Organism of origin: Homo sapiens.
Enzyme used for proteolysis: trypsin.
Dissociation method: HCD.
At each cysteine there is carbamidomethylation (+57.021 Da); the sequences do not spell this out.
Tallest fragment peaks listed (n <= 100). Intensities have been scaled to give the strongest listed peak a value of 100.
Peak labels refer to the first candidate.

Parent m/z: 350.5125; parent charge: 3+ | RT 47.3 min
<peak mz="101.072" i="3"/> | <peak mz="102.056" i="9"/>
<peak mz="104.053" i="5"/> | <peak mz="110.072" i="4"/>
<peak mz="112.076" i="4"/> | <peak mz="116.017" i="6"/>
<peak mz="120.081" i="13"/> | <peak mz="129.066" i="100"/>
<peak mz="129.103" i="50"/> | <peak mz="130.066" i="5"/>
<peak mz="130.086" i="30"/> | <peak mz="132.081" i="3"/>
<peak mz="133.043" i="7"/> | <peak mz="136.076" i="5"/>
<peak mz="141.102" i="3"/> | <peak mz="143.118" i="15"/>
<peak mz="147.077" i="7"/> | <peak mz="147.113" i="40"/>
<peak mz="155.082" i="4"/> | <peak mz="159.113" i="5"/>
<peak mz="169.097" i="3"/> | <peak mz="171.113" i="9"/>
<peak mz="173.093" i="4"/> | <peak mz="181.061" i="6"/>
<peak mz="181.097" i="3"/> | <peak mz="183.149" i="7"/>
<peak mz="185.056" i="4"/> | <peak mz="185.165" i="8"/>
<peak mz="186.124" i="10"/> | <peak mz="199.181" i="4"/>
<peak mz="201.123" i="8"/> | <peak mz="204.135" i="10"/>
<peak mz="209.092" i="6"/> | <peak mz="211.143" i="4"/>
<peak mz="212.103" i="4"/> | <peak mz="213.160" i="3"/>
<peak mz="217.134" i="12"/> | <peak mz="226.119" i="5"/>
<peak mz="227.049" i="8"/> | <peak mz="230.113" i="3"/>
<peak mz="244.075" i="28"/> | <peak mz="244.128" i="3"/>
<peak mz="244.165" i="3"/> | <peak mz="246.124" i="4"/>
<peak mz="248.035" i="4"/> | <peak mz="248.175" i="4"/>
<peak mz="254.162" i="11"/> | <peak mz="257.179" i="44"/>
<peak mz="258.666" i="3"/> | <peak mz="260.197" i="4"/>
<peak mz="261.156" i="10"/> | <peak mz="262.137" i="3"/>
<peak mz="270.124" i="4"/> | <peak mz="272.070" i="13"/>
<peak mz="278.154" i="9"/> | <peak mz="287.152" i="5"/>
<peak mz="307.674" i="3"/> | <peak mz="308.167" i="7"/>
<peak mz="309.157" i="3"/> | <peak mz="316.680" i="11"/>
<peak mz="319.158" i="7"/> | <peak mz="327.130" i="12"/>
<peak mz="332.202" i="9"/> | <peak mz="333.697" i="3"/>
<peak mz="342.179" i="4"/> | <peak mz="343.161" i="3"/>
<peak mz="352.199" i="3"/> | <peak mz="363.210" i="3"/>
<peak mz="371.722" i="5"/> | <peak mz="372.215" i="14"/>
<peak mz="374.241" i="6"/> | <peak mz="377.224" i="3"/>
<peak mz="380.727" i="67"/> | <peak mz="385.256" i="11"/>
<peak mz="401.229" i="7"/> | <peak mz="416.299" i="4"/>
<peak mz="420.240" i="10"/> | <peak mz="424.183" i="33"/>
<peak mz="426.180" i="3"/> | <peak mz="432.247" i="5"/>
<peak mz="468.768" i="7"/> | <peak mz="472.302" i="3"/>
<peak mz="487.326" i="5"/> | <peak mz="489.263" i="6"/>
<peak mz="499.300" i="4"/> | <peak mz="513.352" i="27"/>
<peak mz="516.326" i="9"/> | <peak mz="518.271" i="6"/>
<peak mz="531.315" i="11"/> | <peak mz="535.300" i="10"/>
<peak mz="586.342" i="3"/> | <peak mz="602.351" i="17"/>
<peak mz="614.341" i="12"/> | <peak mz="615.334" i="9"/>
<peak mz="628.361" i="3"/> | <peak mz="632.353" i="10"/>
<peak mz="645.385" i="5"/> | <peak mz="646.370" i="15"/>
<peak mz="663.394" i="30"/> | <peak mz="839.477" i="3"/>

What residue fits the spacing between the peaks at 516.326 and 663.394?
Gap 147.068: phenylalanine (F), residue mass 147.068.

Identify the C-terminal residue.
Lysine (K)

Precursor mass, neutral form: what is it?
1048.516 Da [(m/z − 1.00728) × 3].

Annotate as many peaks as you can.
[(147.113, "y1 +K"), (261.156, "y2 +N"), (516.326, "y4 +RV"), (258.666, "y4 2+"), (663.394, "y5 +F"), (332.202, "y5 2+"), (380.727, "y6 2+ +P"), (129.103, "y1-H2O"), (130.086, "y1-NH3"), (244.128, "y2-NH3"), (499.300, "y4-NH3"), (646.370, "y5-NH3"), (372.215, "y6-NH3 2+"), (272.070, "b2-H2O"), (102.056, "a1"), (401.229, "internal PFR"), (614.341, "internal PFRVN"), (120.081, "imm. F"), (133.043, "imm. C(cam)")]

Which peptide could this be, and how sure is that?
ECPFRVNK, 0.99

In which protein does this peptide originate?
Serpin B5 (SERPINB5, P36952), residues 182 to 189.

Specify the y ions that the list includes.
y1, y2, y4, y5 and y6.

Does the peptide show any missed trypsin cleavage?
1, namely after R5.